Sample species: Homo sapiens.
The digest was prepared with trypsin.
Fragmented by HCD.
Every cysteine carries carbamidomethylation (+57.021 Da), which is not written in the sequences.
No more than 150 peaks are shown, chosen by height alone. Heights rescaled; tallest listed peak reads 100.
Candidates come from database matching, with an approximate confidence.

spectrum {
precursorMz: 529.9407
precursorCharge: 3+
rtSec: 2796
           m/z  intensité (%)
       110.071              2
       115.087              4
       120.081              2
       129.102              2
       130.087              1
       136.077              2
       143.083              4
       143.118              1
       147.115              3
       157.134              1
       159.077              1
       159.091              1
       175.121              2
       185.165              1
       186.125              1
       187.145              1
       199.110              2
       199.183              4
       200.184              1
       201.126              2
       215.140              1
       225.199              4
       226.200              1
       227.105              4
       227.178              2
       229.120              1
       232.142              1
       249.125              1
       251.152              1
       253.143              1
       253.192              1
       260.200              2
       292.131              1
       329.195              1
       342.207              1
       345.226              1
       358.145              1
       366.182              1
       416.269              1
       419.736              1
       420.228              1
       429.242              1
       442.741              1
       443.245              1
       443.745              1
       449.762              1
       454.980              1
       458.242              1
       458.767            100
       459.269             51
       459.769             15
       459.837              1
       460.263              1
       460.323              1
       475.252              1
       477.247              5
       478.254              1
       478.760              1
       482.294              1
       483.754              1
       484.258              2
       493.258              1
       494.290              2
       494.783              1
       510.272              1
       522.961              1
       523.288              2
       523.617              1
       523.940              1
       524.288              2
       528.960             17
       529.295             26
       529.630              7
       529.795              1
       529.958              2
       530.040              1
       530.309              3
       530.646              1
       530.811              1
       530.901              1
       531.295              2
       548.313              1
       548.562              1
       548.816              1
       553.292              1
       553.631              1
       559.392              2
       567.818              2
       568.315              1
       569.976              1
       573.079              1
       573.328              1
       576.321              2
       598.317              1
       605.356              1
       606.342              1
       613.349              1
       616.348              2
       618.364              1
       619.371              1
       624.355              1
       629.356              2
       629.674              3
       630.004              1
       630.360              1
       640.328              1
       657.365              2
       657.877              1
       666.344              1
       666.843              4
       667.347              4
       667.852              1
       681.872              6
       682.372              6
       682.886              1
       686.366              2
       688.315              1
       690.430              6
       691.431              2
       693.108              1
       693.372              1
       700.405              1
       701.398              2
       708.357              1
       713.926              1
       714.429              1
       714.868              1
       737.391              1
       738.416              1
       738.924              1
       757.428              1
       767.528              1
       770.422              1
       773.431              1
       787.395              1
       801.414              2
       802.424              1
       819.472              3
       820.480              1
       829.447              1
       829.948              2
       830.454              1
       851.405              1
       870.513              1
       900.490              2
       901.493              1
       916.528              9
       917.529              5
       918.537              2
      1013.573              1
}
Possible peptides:
1. [Carbamyl]-DQDKAAPEMVSLLK - probable, 90%
PTMs: carbamylation on the N-terminus | Elemental formula: C67H114N18O24S | Share of listed intensity explained: 55% | Backbone bonds with an ion: 9 of 13 | Source protein: Glutaryl-CoA dehydrogenase, mitochondrial (GCDH, Q92947) | Residues: 358-371 | Taxon: Homo sapiens | Precursor neutral mass: 1586.800 Da | Residues whose order the peaks leave open: D1-A5
Fragment annotation: 115.087 int(AA-CO); 129.102 y1-H2O; 130.087 y1-NH3; 143.083 int(AA); 147.115 y1; 187.145 y3++; 199.110 int(PE-CO); 199.183 int(LL-CO); 200.184 int(LL-CO) isotope; 201.126 int(SL); 227.105 int(PE); 227.178 int(LL); 260.200 y2; 292.131 b5-H2O++; 358.145 int(PEM); 449.762 y8-H2O++; 458.767 y8++; 459.269 y8++ isotope; 459.769 y8++ 2nd isotope; 460.323 y4; 494.290 y9++; 523.940 precursor-H2O+++; 559.392 y5; 690.430 y6; 691.431 y6 isotope; 819.472 y7; 820.480 y7 isotope; 916.528 y8; 917.529 y8 isotope; 918.537 y8 2nd isotope